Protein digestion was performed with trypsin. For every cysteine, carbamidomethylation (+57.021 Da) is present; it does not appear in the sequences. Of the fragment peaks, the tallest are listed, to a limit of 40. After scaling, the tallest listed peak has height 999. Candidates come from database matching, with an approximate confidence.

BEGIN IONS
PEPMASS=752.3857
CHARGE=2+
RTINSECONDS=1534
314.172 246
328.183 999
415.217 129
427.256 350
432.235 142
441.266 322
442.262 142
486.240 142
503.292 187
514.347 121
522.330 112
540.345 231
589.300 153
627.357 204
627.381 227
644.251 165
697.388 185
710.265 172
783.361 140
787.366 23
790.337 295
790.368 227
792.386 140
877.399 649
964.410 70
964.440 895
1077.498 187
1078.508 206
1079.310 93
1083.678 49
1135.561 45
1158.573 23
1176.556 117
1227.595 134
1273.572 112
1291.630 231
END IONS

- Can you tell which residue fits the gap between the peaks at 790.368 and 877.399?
  Difference 87.031, in line with serine (S) (residue mass 87.032).

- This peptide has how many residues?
  14 residues in total.

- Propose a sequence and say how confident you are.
  LVDVLSSGDDLSQR 99%

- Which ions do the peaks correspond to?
  y4 = 503.292 | y7 = 790.368 | y8 = 877.399 | y9 = 964.440 | y10 = 1077.498 | y12 = 1291.630 | b3 = 328.183 | b4 = 427.256 | b5 = 540.345 | b6 = 627.381 | y11-H2O = 1158.573 | b5-H2O = 522.330 | internal VDV = 314.172 | internal DVLS = 415.217 | y10 isotope = 1078.508

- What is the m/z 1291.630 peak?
  It is y12 at m/z 1291.630: the last 12 residues (DVLSSGDDLSQR), charge 1+.

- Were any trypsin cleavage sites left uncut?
  No site was missed.